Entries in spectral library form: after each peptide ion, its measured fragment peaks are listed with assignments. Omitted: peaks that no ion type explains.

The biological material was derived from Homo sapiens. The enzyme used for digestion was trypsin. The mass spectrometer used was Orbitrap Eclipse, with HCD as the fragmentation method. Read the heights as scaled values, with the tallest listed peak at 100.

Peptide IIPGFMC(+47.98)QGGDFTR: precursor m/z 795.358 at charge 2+
120.080 [95] (immonium F)
155.081 [19] (internal PG)
175.118 [25] (y1)
199.180 [43] (a2)
227.175 [22] (b2)
276.166 [18] (y2)
302.149 [36] (internal PGF)
423.234 [30] (y3)
538.260 [11] (y4)
595.281 [15] (y5)
652.304 [100] (y6)
659.360 [8] (b6)
712.238 [10] (internal PGFMC(+47.98)Q)
762.348 [10] (y7-18)
763.340 [15] (y7-17)
780.364 [38] (y7)
931.357 [19] (y8)
938.410 [11] (b8)
1363.538 [39] (y12)
Reliability: 0.90

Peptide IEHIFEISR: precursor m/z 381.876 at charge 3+
84.044 [11] (immonium E-18)
86.096 [100] (immonium L/I)
102.055 [7] (immonium E)
110.071 [44] (immonium H)
112.087 [4] (immonium R-17)
120.081 [53] (immonium F)
158.092 [13] (y1-17)
175.119 [41] (y1)
215.139 [11] (a2)
245.124 [7] (y2-17)
249.098 [18] (internal EH-18)
262.151 [24] (y2)
267.109 [18] (internal EH)
277.119 [6] (internal FE)
362.182 [5] (b3-18)
375.234 [23] (y3)
375.873 [6] (precursor-18^3)
380.193 [23] (b3)
385.198 [6] (b6^2)
486.268 [6] (y4-18)
493.277 [6] (b4)
504.277 [18] (y4)
506.763 [9] (y8-18^2)
515.768 [16] (y8^2)
651.345 [40] (y5)
764.425 [11] (y6)
769.382 [6] (b6)
Reliability: 0.99

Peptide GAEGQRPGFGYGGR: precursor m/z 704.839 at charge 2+
101.070 [20] (a2)
102.054 [15] (immonium E)
112.087 [12] (immonium R-17)
120.080 [9] (immonium F)
129.065 [19] (b2)
136.075 [20] (immonium Y)
155.081 [10] (internal PG)
158.092 [26] (y1-17)
175.118 [26] (y1)
186.086 [13] (internal GQ)
272.134 [15] (y3-17)
289.161 [9] (y3)
297.119 [10] (b4-18)
315.130 [8] (b4)
359.170 [9] (internal PGFG)
509.246 [14] (y5)
576.289 [52] (y11^2)
599.289 [27] (b6)
695.828 [20] (precursor-18^2)
696.328 [33] (precursor-17^2)
713.335 [13] (y7)
793.360 [17] (y8-17)
810.389 [100] (y8)
949.462 [12] (y9-17)
957.449 [11] (b10)
1134.546 [9] (y11-17)
Reliability: 0.99

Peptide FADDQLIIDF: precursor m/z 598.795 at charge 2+
86.096 [43] (immonium L/I)
101.071 [5] (immonium Q)
120.081 [77] (immonium F)
166.086 [74] (y1)
191.118 [6] (a2)
199.181 [12] (internal LI-28)
201.123 [14] (internal ID-28)
219.112 [6] (b2)
227.175 [10] (internal LI)
229.118 [31] (internal ID)
231.061 [5] (internal DD)
244.093 [15] (internal DQ)
263.103 [12] (y2-18)
281.114 [100] (y2)
334.142 [6] (b3)
357.178 [8] (internal DQL)
359.121 [10] (internal DDQ)
394.198 [30] (y3)
430.158 [5] (internal ADDQ)
449.167 [9] (b4)
470.263 [5] (internal DQLI)
472.206 [7] (internal DDQL)
507.281 [8] (y4)
577.227 [10] (b5)
672.303 [6] (b6-18)
673.290 [7] (b6-17)
690.311 [33] (b6)
785.380 [7] (b7-18)
803.395 [47] (b7)
899.455 [6] (b8-17)
916.479 [33] (b8)
1031.507 [20] (b9)
Reliability: 0.99